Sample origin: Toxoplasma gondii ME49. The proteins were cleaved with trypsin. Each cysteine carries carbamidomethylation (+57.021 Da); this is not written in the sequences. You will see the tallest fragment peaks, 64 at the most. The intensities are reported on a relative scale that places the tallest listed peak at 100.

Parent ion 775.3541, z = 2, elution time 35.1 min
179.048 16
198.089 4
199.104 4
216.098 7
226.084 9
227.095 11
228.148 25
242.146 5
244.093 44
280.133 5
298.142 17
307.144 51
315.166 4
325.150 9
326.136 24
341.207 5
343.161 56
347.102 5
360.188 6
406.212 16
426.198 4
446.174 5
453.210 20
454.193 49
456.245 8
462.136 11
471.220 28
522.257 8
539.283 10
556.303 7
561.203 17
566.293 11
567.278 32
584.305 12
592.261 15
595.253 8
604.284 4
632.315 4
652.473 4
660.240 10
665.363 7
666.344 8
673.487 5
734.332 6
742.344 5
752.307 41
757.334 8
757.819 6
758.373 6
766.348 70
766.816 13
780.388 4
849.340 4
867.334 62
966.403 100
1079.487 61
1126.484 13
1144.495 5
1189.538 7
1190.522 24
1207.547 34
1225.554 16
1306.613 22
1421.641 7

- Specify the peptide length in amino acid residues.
  It has 13 residues.

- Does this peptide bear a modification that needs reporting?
  No, none to report.

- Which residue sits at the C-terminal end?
  Cysteine (C)

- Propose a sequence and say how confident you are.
  QDVQIVDCGEVKC
Estimated confidence: 0.99
Other possibilities: n/a

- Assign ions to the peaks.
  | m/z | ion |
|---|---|
| 179.048 | y1 |
| 216.098 | a2 |
| 226.084 | b2-H2O |
| 244.093 | b2 |
| 307.144 | y2 |
| 315.166 | a3 |
| 325.150 | b3-H2O |
| 326.136 | b3-NH3 |
| 343.161 | b3 |
| 347.102 | int. CGE |
| 406.212 | y3 |
| 453.210 | b4-H2O |
| 454.193 | b4-NH3 |
| 456.245 | int. DVQI |
| 471.220 | b4 |
| 566.293 | b5-H2O |
| 567.278 | b5-NH3 |
| 584.305 | b5 |
| 665.363 | b6-H2O |
| 666.344 | b6-NH3 |
| 752.307 | y6 |
| 766.348 | prec-H2O 2+ |
| 780.388 | b7-H2O |
| 867.334 | y7 |
| 966.403 | y8 |
| 1079.487 | y9 |
| 1126.484 | b10-H2O |
| 1144.495 | b10 |
| 1189.538 | y10-H2O |
| 1190.522 | y10-NH3 |
| 1207.547 | y10 |
| 1225.554 | b11-H2O |
| 1306.613 | y11 |
| 1421.641 | y12 |

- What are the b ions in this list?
  b2, b3, b4, b5 and b10.

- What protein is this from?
  peptidylprolyl isomerase (TGME49_283850, S8F548), residues 491 to 503.